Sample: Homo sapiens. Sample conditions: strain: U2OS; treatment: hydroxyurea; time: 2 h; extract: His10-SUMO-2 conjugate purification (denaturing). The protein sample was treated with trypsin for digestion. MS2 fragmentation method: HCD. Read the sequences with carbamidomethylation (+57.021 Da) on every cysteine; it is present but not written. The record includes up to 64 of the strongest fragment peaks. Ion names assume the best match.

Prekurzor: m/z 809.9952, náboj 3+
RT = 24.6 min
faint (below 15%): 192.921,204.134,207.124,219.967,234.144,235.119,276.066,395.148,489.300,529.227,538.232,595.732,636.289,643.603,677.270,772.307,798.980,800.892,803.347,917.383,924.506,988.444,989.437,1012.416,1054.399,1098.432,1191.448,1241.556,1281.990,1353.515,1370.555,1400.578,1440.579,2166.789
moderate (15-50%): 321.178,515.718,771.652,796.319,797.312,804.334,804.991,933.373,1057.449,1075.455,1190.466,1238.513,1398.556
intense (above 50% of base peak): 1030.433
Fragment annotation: 207.124 -> PH-CO internal, 234.144 -> y2, 235.119 -> PH internal, 276.066 -> b2, 321.178 -> y3, 395.148 -> CPH internal, 515.718 -> y9++, 529.227 -> b10-H2O++, 538.232 -> b10++, 595.732 -> y10++, 636.289 -> y6, 677.270 -> y11++, 771.652 -> y20+++, 796.319 -> y7, 803.347 -> b7, 804.334 -> precursor-NH3+++, 917.383 -> b8, 933.373 -> y8, 988.444 -> b9, 1012.416 -> y9-H2O, 1030.433 -> y9, 1054.399 -> b18++, 1057.449 -> b10-H2O, 1075.455 -> b10, 1190.466 -> y10, 1238.513 -> b11, 1353.515 -> y11, 1370.555 -> a12, 1398.556 -> b12, 1440.579 -> y12
Peptide: DCASRVNNASYCPHCGEESSK (very high)
Modified residues: only the fixed ones | Chemical formula: C94H146N32O38S3 | Mass error: -0.0 ppm | Taxon: Homo sapiens | Measured neutral mass: 2426.964 Da